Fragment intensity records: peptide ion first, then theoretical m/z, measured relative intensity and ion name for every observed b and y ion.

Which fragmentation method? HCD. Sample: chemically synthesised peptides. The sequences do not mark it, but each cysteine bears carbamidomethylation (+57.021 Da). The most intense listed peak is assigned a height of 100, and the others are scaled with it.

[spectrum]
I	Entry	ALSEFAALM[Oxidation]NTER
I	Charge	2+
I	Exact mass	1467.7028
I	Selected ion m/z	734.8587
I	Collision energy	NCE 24
                m/z  Relative intensity          assignment
-----------------------------------------------------------
            175.119                   7                y(1)
            185.128                  35                b(2)
            272.160                  16                b(3)
            304.162                   9                y(2)
            390.189                   1              y(6)²⁺
            401.203                  17                b(4)
            405.209                   8                y(3)
            425.708                   3              y(7)²⁺
            461.227                   2              y(8)²⁺
            519.252                  27                y(4)
            534.761                  20              y(9)²⁺
            548.271                  17                b(5)
            599.282                   4             y(10)²⁺
            619.309                  21                b(6)
            642.798                  20             y(11)²⁺
            666.288                  60                y(5)
            690.346                  19                b(7)
            699.340                   3             y(12)²⁺
            779.372                  70                y(6)
            803.430                   7                b(8)
            850.409                 100                y(7)
            921.446                  96                y(8)
            950.465                   4                b(9)
           1064.508                   1               b(10)
           1068.514                  51                y(9)
           1165.556                   2               b(11)
           1197.557                  11               y(10)
           1284.589                  27               y(11)
           1294.598                   1               b(12)

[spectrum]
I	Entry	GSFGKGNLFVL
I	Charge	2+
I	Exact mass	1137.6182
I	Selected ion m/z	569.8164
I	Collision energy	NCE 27
                m/z  Relative intensity          assignment
-----------------------------------------------------------
            132.102                  15                y(1)
            145.061                   2                b(2)
            231.170                  42                y(2)
            292.129                   1                b(3)
            349.151                   1                b(4)
            378.239                   2                y(3)
            381.201                  10              b(8)²⁺
            454.735                  18              b(9)²⁺
            477.246                   5                b(5)
            497.790                   1              y(9)²⁺
            504.269                   4             b(10)²⁺
            534.267                   1                b(6)
            648.310                   6                b(7)
            761.394                  73                b(8)
            790.482                   1                y(7)
            847.504                   5                y(8)
            908.462                 100                b(9)
            994.572                   2                y(9)
           1007.531                  17               b(10)

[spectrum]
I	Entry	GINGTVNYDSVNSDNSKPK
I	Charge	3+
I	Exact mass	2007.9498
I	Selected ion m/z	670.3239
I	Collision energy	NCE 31
                m/z  Relative intensity          assignment
-----------------------------------------------------------
            147.113                   9                y(1)
            171.113                  61                b(2)
            244.166                  84                y(2)
            285.156                  24                b(3)
            342.177                   9                b(4)
            372.261                  12                y(3)
            388.201                   3              y(7)²⁺
            445.222                  10              y(8)²⁺
            459.293                  10                y(4)
            538.273                  11             y(10)²⁺
            573.336                  26                y(5)
            595.786                  12             y(11)²⁺
            677.318                  31             y(12)²⁺
            688.362                  21                y(6)
            734.339                  81             y(13)²⁺
            775.394                  53                y(7)
            783.873                  65             y(14)²⁺
            834.397                  27             y(15)²⁺
            862.908                  68             y(16)²⁺
            889.437                 100                y(8)
            919.929                  76             y(17)²⁺
            988.506                  19                y(9)
           1075.538                  49               y(10)
           1190.565                  51               y(11)
           1353.628                  22               y(12)
           1467.671                  17               y(13)

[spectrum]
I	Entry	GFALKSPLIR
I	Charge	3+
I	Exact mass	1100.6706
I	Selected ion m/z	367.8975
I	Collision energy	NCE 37
                m/z  Relative intensity          assignment
-----------------------------------------------------------
            175.119                  64                y(1)
            205.097                  28                b(2)
            249.674                  12              y(4)²⁺
            276.134                  10                b(3)
            288.203                  33                y(2)
            293.190                   1              y(5)²⁺
            351.203                   1              b(7)²⁺
            357.237                   3              y(6)²⁺
            389.218                   1                b(4)
            401.287                  23                y(3)
            464.287                   2              b(9)²⁺
            498.340                  86                y(4)
            585.372                 100                y(5)
            604.345                   2                b(6)
            713.467                  41                y(6)
            826.551                   2                y(7)

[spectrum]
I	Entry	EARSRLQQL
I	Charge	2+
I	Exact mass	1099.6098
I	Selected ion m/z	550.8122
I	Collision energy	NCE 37
                m/z  Relative intensity          assignment
-----------------------------------------------------------
            132.102                  65                y(1)
            260.160                  27                y(2)
            485.265                  52              b(8)²⁺
            486.291                 100              y(8)²⁺
            713.405                  49                b(6)
            744.436                  67                y(6)

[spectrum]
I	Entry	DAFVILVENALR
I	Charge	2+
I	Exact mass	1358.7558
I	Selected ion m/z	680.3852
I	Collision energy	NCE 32
                m/z  Relative intensity          assignment
-----------------------------------------------------------
            175.119                  17                y(1)
            187.071                  19                b(2)
            288.203                   6                y(2)
            334.140                 100                b(3)
            359.240                   4                y(3)
            433.208                  47                b(4)
            473.283                  22                y(4)
            546.292                  15                b(5)
            602.326                  35                y(5)
            659.376                   4                b(6)
            701.394                  65                y(6)
            758.445                   1                b(7)
            814.478                  97                y(7)
            927.562                  95                y(8)
           1026.631                  28                y(9)
           1173.699                   3               y(10)

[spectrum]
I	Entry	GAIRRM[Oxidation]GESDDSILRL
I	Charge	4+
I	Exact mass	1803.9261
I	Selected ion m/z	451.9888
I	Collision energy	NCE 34
                m/z  Relative intensity          assignment
-----------------------------------------------------------
            129.066                   2                b(2)
            132.102                   6                y(1)
            201.147                   1              y(3)²⁺
            242.150                   1                b(3)
            257.689                   1              y(4)²⁺
            277.680                   1              b(5)²⁺
            288.203                  39                y(2)
            351.197                   1              b(6)²⁺
            401.287                 100                y(3)
            431.195                   1             b(12)³⁺
            444.229                   5              b(8)²⁺
            487.745                   4              b(9)²⁺
            514.371                  19                y(4)
            545.259                  24             b(10)²⁺
            601.403                   6                y(5)
            602.772                  53             b(11)²⁺
            646.288                  17             b(12)²⁺

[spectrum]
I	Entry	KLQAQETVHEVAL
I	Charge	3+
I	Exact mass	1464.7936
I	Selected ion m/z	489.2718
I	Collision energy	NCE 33
                m/z  Relative intensity          assignment
-----------------------------------------------------------
            132.102                  85                y(1)
            203.139                  15                y(2)
            242.186                   6                b(2)
            370.245                   6                b(3)
            400.219                   1              b(7)²⁺
            441.282                   2                b(4)
            518.283                  56              b(9)²⁺
            568.309                   2                y(5)
            582.804                 100             b(10)²⁺
            632.338                  26             b(11)²⁺
            667.857                  12             b(12)²⁺
            698.383                   3                b(6)
            768.425                   1                y(7)
            799.431                   3                b(7)
            898.499                  17                b(8)
           1035.558                   1                b(9)

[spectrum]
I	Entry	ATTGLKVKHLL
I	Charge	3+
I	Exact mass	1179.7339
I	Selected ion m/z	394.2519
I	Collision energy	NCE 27
                m/z  Relative intensity          assignment
-----------------------------------------------------------
            132.102                  26                y(1)
            173.092                  22                b(2)
            245.186                  14                y(2)
            369.255                   6              y(6)²⁺
            382.245                  21                y(3)
            425.797                   8              y(7)²⁺
            454.308                  22              y(8)²⁺
            504.832                 100              y(9)²⁺
            510.340                   6                y(4)
            555.356                  47             y(10)²⁺
            609.408                   9                y(5)
            737.503                   8                y(6)